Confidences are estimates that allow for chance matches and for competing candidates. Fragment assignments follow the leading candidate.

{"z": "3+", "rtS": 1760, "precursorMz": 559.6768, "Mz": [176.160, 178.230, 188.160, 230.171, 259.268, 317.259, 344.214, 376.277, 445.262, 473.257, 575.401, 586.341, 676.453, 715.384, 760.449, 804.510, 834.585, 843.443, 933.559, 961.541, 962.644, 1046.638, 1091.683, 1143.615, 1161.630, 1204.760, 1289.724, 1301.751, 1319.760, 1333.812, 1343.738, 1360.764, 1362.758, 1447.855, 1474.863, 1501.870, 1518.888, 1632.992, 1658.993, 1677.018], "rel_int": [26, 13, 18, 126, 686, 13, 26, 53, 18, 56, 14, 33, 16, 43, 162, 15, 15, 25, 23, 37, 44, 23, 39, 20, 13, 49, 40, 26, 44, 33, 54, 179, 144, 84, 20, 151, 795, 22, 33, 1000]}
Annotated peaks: [(230.171, "whole tag"), (344.214, "b1"), (376.277, "y1"), (445.262, "a2"), (473.257, "b2"), (586.341, "b3"), (715.384, "b4"), (834.585, "y3"), (843.443, "b5"), (962.644, "y4"), (1091.683, "y5"), (1204.760, "y6"), (1301.751, "b7"), (1333.812, "y7"), (1677.018, "prec")]
Potential peptides:
1. (+229.16)-NELEQTK(+229.16)K(+229.16) | probable, 90%
Elemental formula: C65[13C]12H132N15[15N]3O22
Precursor mass error: +0.5 ppm
Matched intensity: 37%
Backbone bonds with an ion: 6 of 7
Protein's organism: Bacillus subtilis
Stretches of unproven order: T6-K7

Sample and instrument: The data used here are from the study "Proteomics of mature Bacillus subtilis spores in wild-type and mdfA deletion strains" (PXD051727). The sample was sourced from Bacillus subtilis PY79. Experimental condition: strain: PY79; material: mature spores; extract: high pH reversed-phase peptide fraction; fraction: 4. Enzymatic digestion was performed using trypsin. Spectrometer: Orbitrap Fusion.